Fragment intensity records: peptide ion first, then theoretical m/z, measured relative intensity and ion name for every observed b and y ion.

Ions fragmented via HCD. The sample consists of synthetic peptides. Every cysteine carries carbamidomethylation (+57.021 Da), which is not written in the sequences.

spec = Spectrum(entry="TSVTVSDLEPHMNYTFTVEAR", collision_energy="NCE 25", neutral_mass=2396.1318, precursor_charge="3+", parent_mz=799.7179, data={175.119: (2, "y1"), 189.087: (11, "b2"), 246.156: (5, "y2"), 288.155: (7, "b3"), 375.199: (2, "y3"), 389.203: (12, "b4"), 488.271: (5, "b5"), 684.822: (5, "y11^2"), 690.330: (3, "b7"), 733.348: (40, "y12^2"), 797.870: (5, "y13^2"), 823.431: (2, "y7"), 854.412: (9, "y14^2"), 911.919: (14, "b16^2"), 955.441: (100, "y16^2"), 986.494: (3, "y8"), 1004.975: (42, "y17^2"), 1055.499: (77, "y18^2"), 1100.537: (4, "y9"), 1105.033: (15, "y19^2"), 1148.549: (2, "y20^2"), 1231.578: (2, "y10"), 1465.689: (8, "y12")})

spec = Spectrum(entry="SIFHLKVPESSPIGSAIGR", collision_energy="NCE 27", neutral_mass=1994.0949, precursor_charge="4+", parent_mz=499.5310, data={175.119: (3, "y1"), 201.123: (4, "b2"), 208.634: (3, "y4^2"), 232.140: (20, "y2"), 252.150: (5, "y5^2"), 280.661: (3, "y6^2"), 345.224: (36, "y3"), 385.730: (3, "y8^2"), 413.253: (3, "b7^2"), 416.262: (25, "y4"), 485.251: (4, "b4"), 503.294: (15, "y5"), 504.291: (3, "y15^3"), 560.315: (84, "y6"), 569.816: (3, "b10^2"), 598.335: (6, "b5"), 613.332: (100, "b11^2"), 661.859: (23, "b12^2"), 673.399: (3, "y7"), 718.401: (11, "b13^2"), 726.430: (3, "b6"), 746.912: (12, "b14^2"), 790.428: (4, "b15^2"), 825.498: (5, "b7"), 825.946: (1, "b16^2"), 1225.658: (2, "b11")})

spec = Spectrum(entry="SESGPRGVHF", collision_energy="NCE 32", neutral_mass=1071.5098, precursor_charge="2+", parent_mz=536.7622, data={166.086: (12, "y1"), 217.082: (27, "b2"), 303.145: (34, "y2"), 385.209: (8, "y7^2"), 428.725: (27, "y8^2"), 454.223: (37, "b9^2"), 493.246: (9, "y9^2"), 671.311: (8, "b7"), 712.389: (7, "y6"), 769.410: (15, "y7"), 770.379: (100, "b8"), 856.442: (39, "y8"), 907.438: (14, "b9")})

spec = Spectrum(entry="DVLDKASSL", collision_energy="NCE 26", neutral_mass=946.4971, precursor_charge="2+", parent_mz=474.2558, data={132.102: (6, "y1"), 215.103: (42, "b2"), 219.134: (6, "y2"), 328.187: (3, "b3"), 367.208: (8, "y7^2"), 505.298: (7, "y5"), 620.325: (36, "y6"), 642.346: (2, "b6"), 729.378: (3, "b7"), 733.409: (100, "y7"), 816.410: (3, "b8")})